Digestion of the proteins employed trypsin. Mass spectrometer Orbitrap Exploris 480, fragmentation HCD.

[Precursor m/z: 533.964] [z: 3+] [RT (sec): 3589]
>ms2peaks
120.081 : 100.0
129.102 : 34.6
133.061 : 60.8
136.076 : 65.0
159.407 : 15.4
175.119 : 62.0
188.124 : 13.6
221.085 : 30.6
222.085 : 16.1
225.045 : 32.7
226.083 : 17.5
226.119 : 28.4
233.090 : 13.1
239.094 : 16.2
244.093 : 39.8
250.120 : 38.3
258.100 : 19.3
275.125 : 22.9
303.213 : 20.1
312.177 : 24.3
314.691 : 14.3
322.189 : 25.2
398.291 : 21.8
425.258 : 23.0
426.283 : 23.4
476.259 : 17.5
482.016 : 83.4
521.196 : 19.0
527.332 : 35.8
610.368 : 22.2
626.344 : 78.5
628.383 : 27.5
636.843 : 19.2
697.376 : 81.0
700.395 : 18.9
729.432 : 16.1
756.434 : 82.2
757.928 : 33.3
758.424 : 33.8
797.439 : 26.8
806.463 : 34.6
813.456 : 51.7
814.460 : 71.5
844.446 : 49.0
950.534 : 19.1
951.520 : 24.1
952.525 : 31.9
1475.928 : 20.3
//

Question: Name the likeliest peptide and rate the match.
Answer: GRVITTQFASNIHR (confidence 0.99)

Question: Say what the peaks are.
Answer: 120.081: immonium F, 756.434: b7, 697.376: y6, 626.344: y5, 175.119: y1, 844.446: y7, 527.332: b5, 628.383: b6, 312.177: y2, 426.283: b4, 425.258: y3, 610.368: b6-H2O, 398.291: a4, 314.691: b6++

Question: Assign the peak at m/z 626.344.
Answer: That peak, m/z 626.344, is y5: the last 5 residues (SNIHR), charge 1+.

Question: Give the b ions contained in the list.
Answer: b4, b5, b6 and b7.

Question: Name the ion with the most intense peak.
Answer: That's immonium F at m/z 120.081, in other words the immonium ion of phenylalanine.

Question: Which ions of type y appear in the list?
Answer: y1, y2, y3, y5, y6 and y7.